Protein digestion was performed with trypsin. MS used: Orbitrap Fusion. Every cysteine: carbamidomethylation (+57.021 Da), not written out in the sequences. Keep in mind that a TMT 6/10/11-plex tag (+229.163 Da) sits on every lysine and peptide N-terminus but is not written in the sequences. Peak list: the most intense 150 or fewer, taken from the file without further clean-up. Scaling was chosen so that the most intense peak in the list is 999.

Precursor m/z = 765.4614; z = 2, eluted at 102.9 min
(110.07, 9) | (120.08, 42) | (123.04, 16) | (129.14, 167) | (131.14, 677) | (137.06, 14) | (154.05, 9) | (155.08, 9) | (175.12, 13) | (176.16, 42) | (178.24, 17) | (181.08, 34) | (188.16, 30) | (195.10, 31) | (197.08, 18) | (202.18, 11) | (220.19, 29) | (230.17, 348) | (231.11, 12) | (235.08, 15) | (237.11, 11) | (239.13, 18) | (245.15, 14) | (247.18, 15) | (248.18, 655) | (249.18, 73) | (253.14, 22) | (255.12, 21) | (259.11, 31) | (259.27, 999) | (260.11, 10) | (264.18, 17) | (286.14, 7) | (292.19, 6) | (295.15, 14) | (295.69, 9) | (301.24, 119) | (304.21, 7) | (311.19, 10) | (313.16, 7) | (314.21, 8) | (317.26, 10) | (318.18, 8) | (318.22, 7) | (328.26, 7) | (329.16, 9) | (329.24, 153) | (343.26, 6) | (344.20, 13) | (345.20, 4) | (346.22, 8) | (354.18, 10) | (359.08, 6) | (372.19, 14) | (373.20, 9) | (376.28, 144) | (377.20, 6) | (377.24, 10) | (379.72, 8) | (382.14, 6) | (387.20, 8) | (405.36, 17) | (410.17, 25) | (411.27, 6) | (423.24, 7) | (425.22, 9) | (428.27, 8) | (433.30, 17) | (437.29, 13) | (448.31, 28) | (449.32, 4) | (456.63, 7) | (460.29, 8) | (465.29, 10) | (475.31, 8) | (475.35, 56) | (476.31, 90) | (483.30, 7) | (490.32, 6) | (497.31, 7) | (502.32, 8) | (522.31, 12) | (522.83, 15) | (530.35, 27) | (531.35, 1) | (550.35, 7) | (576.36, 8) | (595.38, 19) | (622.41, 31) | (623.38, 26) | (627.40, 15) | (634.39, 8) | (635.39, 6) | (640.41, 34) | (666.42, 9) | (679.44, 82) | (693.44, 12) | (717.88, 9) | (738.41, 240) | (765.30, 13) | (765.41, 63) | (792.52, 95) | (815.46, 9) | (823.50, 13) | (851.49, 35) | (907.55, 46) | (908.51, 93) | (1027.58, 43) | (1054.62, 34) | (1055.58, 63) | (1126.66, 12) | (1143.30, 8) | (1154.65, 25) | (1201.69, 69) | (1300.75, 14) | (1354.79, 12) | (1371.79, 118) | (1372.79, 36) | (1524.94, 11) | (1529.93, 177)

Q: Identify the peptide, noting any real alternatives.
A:
1. VFFDLGFVK, 0.99

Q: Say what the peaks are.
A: 120.08 = imm. F, 129.14 = tag reporter, 131.14 = tag reporter, 230.17 = tag ion, 286.14 = int. DLG, 301.24 = a1, 318.18 = int. LGF, 329.24 = b1, 376.28 = y1, 410.17 = int. FFD, 448.31 = a2, 449.32 = a2+i, 475.35 = y2, 476.31 = b2, 595.38 = a3, 622.41 = y3, 623.38 = b3, 679.44 = y4, 738.41 = b4, 792.52 = y5, 823.50 = a5, 851.49 = b5, 907.55 = y6, 908.51 = b6, 1027.58 = a7, 1054.62 = y7, 1055.58 = b7, 1126.66 = a8, 1154.65 = b8, 1201.69 = y8, 1529.93 = p

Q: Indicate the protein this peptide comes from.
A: Single-stranded-DNA-specific exonuclease RecJ (recJ, O32044), residues 713 to 721.

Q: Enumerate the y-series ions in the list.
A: y1, y2, y3, y4, y5, y6, y7 and y8.